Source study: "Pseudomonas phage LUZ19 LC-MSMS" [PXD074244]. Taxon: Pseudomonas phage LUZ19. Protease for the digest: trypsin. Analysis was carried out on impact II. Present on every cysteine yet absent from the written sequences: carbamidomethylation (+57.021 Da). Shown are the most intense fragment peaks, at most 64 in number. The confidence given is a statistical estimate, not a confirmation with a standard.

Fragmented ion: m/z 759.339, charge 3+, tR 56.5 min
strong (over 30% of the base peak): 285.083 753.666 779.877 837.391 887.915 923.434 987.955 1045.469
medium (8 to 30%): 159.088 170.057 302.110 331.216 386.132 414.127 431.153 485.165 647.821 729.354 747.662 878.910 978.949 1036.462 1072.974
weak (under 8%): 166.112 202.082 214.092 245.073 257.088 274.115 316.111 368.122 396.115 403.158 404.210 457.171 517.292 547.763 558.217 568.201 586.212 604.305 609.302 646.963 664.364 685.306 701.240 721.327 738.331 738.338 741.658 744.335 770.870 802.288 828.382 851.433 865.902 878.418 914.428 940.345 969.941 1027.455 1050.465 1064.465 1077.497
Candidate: WDEATDTYSLNELEYDRR (99%)
Calculated monoisotopic mass: 2275.0029 Da
Share of listed intensity explained: 77%
Cleavages seen: 13 of 17
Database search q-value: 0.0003
From protein: Tail tubular protein B (gp34, A9J7C0)
Protein positions: 355-372
Protein's organism: Pseudomonas phage
Order not shown by the fragments: N11-E12, L13-E14, Y15-D16
Annotated peaks:
y14^2 887.92
y16^2 987.96
y17^2 1045.47
y15^2 923.43
y13^2 837.39
y12^2 779.88
precursor-17^3 753.67
y11^2 729.35
b2 302.11
y16-18^2 978.95
y10^2 647.82
b3 431.15
y2 331.22
y17-18^2 1036.46
y14-18^2 878.91
y15-18^2 914.43
y13-18^2 828.38
a2 274.12
y9^2 604.31
y8^2 547.76
y4 609.30
internal DEA 316.11
y12-18^2 770.87
a3 403.16
y5-17 721.33
y2^2 166.11
y6 851.43
y8-17 1077.50